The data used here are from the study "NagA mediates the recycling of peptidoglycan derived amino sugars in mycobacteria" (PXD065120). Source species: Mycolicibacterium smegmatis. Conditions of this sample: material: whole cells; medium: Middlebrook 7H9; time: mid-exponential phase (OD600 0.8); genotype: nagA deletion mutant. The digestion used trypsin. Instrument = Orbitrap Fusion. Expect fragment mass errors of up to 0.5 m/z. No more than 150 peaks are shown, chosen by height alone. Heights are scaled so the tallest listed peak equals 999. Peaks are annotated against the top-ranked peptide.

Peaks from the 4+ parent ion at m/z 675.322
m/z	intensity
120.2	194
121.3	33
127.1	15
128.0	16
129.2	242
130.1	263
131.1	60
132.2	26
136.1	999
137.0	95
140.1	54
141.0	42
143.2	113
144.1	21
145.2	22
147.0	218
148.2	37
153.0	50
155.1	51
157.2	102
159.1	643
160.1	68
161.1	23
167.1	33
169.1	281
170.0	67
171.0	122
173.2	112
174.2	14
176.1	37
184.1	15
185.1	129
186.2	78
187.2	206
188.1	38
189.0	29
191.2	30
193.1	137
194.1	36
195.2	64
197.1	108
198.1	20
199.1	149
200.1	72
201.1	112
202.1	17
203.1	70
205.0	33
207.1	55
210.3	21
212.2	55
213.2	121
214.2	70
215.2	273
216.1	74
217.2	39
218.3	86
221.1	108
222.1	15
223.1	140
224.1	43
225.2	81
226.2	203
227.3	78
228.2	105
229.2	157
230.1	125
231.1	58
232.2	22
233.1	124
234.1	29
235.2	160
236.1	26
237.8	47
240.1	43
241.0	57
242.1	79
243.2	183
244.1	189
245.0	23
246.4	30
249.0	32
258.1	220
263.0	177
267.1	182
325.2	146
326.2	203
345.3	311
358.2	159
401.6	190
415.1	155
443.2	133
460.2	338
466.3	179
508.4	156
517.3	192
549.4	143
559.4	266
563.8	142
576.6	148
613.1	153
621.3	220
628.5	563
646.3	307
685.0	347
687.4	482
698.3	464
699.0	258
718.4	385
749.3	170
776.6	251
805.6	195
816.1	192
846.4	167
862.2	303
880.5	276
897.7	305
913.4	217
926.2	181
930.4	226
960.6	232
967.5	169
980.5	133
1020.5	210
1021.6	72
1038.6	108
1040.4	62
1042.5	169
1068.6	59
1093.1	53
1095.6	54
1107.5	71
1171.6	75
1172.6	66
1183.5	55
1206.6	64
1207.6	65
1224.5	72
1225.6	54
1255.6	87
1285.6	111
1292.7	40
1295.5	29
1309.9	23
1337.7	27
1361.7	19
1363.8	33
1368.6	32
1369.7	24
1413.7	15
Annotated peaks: {"136.1": "Imm-Y", "159.1": "Imm-W", "628.5": "b10²⁺", "685.0": "b11²⁺", "646.3": "y6", "880.5": "y8", "930.4": "b7", "258.1": "b2", "147.0": "y1", "913.4": "b7-NH3", "120.2": "Imm-F", "517.3": "y5", "816.1": "b13²⁺", "243.2": "y2-NH3", "749.3": "b6-H2O or b12-H2O²⁺", "967.5": "y9", "563.8": "b9²⁺", "1255.6": "b10", "242.1": "y2-H2O", "1068.6": "y10", "1183.5": "y11", "240.1": "b2-H2O", "1368.6": "b11", "1369.7": "b11 isotope"}
Top hit: WAEKHDYPVEIFDTSYAEEAGIK, 99%
Modifications: none | Calculated monoisotopic mass: 2697.2599 Da | Intensity explained: 29% | Protein match: Peptide chain release factor 2 (prfB, A0QU58) | Residues: 153-175 | Protein's organism: Mycolicibacterium smegmatis | Stretches of unproven order: W1-A2, E3-Y7, P8-V9, Y16-A17, E19-I22